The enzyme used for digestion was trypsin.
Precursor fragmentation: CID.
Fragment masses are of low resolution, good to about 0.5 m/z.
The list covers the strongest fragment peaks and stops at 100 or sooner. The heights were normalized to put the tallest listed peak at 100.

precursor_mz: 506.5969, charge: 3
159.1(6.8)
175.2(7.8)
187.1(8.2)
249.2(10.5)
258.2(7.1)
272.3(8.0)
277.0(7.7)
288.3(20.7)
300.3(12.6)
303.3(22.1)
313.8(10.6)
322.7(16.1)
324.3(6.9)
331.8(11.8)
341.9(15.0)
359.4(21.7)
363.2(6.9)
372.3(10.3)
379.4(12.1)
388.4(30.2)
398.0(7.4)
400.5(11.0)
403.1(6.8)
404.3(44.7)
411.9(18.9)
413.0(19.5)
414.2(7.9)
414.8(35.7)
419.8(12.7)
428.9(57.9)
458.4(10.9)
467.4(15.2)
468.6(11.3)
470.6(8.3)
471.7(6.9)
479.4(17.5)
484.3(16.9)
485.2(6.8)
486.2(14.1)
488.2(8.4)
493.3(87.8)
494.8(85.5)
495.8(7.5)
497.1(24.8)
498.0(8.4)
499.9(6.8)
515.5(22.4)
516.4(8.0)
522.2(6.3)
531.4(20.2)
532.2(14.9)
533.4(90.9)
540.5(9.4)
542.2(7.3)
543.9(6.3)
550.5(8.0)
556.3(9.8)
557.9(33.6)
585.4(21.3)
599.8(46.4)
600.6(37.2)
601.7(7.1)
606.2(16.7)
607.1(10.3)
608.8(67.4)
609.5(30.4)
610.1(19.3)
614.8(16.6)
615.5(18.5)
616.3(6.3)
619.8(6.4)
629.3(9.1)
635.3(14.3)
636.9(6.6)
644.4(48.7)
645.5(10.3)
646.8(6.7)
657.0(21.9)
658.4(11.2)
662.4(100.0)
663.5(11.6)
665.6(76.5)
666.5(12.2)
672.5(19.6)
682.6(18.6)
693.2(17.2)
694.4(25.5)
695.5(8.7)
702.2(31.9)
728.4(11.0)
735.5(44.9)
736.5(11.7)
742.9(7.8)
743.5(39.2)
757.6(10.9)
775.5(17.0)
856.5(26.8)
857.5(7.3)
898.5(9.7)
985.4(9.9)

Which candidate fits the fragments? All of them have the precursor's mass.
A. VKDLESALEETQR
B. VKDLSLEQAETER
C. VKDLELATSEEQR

A
b and y ions matched to peaks: 21 for A, 7 for B and 11 for C.

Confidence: 99%
Peaks accounted for:
- 175.2: y1
- 303.3: y2
- 404.3: y3
- 533.4: y4
- 662.4: y5
- 331.8: y5^2+
- 775.5: y6
- 388.4: y6^2+
- 467.4: y8^2+
- 585.4: b5
- 743.5: b7
- 372.3: b7^2+
- 856.5: b8
- 428.9: b8^2+
- 493.3: b9^2+
- 557.9: b10^2+
- 608.8: b11^2+
- 636.9: y11-H2O^2+
- 363.2: b7-H2O^2+
- 672.5: b6 or b12^2+
- 663.5: y5 isotope
- 857.5: b8 isotope